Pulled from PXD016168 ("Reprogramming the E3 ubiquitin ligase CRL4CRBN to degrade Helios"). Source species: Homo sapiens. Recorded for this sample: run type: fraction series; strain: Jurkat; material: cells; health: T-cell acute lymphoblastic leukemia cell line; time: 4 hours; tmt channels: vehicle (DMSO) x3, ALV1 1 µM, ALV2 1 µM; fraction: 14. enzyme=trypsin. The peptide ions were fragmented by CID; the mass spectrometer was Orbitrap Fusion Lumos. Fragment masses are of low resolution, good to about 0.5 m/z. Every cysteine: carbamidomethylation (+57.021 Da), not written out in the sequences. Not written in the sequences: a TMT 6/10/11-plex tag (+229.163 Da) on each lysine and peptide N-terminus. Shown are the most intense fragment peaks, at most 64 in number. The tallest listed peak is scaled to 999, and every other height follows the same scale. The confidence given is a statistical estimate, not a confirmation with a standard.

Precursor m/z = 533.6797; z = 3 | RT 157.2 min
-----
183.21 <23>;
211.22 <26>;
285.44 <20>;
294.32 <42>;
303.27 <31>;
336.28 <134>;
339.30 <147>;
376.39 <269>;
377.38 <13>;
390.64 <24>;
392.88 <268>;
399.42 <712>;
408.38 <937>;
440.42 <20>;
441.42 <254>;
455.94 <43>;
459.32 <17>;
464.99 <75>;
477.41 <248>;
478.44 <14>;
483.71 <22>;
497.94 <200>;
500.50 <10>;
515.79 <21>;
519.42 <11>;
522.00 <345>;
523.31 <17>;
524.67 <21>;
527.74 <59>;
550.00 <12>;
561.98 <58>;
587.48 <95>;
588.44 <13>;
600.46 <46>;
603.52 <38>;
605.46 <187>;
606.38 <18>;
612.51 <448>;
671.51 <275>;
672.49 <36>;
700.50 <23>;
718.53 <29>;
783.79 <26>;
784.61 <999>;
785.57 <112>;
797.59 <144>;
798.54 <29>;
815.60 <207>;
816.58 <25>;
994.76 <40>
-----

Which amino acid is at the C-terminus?
K, that is, lysine.

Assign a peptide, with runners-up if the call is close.
SLAVALPLQTK - very high, 99%

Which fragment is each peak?
376.39  y1
477.41  y2
605.46  y3
303.27  y3(2+)
718.53  y4
815.60  y5
408.38  y5(2+)
464.99  y6(2+)
600.46  b4
671.51  b5
336.28  b5(2+)
784.61  b6
392.88  b6(2+)
441.42  b7(2+)
994.76  b8
497.94  b8(2+)
561.98  b9(2+)
612.51  b10(2+)
587.48  y3-18
700.50  y4-18
797.59  y5-18
399.42  y5-18(2+)
455.94  y6-18(2+)
603.52  b10-18(2+)
377.38  y1+i
478.44  y2+i
588.44  y3-18+i
606.38  y3+i
672.49  b5+i
785.57  b6+i
816.58  y5+i